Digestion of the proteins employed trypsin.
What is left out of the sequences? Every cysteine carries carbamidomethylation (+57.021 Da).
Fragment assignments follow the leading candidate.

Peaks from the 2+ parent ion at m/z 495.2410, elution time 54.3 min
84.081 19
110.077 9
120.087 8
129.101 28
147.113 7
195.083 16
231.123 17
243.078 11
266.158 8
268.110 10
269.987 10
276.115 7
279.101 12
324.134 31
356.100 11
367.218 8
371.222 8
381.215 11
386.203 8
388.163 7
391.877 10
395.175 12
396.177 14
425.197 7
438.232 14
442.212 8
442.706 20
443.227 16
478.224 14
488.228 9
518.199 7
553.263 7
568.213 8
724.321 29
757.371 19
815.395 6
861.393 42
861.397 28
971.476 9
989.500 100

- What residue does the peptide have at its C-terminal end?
  Lysine, i.e. K.

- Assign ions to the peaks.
  147.113  y1
381.215  y3
438.232  y4
553.263  y5
724.321  y7
861.393  y8
266.158  b2
129.101  y1-H2O
84.081  imm. K-NH3

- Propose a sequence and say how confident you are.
  KHGNDGSFK (prob. 0.99)

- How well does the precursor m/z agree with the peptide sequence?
  Compared with the calculated m/z (495.2436), the error amounts to -5.2 ppm.

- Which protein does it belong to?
  Homoserine kinase (thrB, O25690, Helicobacter pylori), residues 67 to 75.

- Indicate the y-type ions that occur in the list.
  y1, y3, y4, y5, y7 and y8.